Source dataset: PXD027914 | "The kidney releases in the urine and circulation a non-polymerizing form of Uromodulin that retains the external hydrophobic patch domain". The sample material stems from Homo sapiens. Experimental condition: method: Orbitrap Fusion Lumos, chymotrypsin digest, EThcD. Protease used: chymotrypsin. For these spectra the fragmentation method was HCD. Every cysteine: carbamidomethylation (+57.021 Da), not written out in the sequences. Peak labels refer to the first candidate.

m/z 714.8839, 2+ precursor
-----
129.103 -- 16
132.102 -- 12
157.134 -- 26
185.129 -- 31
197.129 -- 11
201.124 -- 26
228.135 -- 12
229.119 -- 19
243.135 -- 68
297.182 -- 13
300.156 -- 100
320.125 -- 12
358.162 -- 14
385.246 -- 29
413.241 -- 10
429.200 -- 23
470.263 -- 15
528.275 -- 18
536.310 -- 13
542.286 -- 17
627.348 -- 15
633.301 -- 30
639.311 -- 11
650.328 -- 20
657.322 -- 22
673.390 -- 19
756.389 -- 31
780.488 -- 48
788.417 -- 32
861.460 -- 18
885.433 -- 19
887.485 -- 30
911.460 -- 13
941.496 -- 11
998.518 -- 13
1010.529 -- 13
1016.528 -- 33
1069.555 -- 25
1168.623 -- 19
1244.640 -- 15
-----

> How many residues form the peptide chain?
Residues: 13.

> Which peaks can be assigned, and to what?
132.102 -> y1, 673.390 -> y6, 788.417 -> y7, 887.485 -> y8, 1016.528 -> y9, 1244.640 -> y11, 185.129 -> b2, 300.156 -> b3, 413.241 -> b4, 542.286 -> b5, 941.496 -> b9, 1069.555 -> b10, 1168.623 -> b11, 243.135 -> y2-H2O, 470.263 -> y4-H2O, 998.518 -> y9-H2O, 157.134 -> a2, 385.246 -> a4, 201.124 -> int. DI-CO, 228.135 -> int. QV, 229.119 -> int. DI, 358.162 -> int. DIE, 429.200 -> int. ADIE

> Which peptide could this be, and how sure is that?
IADIEVDGKQVEL - 0.99

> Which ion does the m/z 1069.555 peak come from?
m/z 1069.555 is b10: the first 10 residues (IADIEVDGKQ), charge 1+.

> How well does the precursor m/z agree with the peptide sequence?
That is an error of +1.7 ppm, since the calculated m/z is 714.8827.